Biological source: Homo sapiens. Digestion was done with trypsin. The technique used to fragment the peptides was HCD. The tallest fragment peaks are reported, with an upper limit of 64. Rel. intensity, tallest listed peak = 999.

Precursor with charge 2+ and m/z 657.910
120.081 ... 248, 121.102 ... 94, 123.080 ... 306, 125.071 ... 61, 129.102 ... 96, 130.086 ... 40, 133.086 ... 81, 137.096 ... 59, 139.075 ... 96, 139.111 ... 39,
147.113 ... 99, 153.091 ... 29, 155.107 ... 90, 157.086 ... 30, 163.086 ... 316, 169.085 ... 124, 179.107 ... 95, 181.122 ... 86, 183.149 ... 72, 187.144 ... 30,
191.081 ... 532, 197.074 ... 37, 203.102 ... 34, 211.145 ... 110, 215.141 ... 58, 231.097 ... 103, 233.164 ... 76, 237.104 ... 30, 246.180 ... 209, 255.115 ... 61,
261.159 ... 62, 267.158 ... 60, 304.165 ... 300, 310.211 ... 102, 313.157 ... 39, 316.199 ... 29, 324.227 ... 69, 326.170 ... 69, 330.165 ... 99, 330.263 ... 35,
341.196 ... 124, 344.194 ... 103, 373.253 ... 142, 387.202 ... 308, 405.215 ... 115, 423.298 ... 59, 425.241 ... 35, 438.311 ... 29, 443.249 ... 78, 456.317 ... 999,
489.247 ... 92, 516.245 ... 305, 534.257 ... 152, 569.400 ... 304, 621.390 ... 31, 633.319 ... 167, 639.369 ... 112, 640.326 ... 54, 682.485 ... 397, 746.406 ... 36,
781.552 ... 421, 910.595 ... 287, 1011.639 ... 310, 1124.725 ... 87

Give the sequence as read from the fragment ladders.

From precursor m/z 657.910 and charge 2+, the neutral mass comes to 1313.805 Da.

y ladder from the C-terminus, baseline water + proton = 19.018:
y1 147.113: +128.095 = K
y2 246.180: +99.067 = V
y4 456.317: +210.137 = perhaps L/I + P (order unknown)
y5 569.400: +113.083 = L/I
y6 682.485: +113.085 = L/I
y7 781.552: +99.067 = V
y8 910.595: +129.043 = E
y9 1011.639: +101.044 = T
y10 1124.725: +113.086 = L/I
The last y ion falls 190.09 short of MH+, which corresponds to F with the terminal +43.01

b ladder as read from the N-terminus, with a proton (1.007) as the base:
b1 191.081: +190.074 = F with the terminal +43.01
b2 304.165: +113.084 = L/I
b3 405.215: +101.050 = T
b4 534.257: +129.042 = E
b5 633.319: +99.062 = V
b6 746.406: +113.087 = L/I

Together the steps give (+43.01)-FLTEVLL[210.137]VK, with each open stretch written as its mass. Any L could be I.

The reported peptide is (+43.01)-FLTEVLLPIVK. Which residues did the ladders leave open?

Gap 210.137 -> PI (210.137)
Calculated mass 1313.796 Da; observed 1313.805 Da.

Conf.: 0.90
Peak identities: 456.317 (y4), 191.081 (b1), 781.552 (y7), 682.485 (y6), 163.086 (a1), 1011.639 (y9), 387.202 (b3-H2O), 516.245 (b4-H2O), 569.400 (y5), 304.165 (b2), 910.595 (y8), 120.081 (imm F), 246.180 (y2), 633.319 (b5), 534.257 (b4), 405.215 (b3), 211.145 (int LP), 231.097 (int TE), 310.211 (int PIV), 330.165 (int TEV), 147.113 (y1), 129.102 (y1-H2O), 1124.725 (y10), 443.249 (int LTEV), 183.149 (int LP-CO), 324.227 (int LLP), 423.298 (int VLLP), 130.086 (y1-NH3), 746.406 (b6), 203.102 (int TE-CO)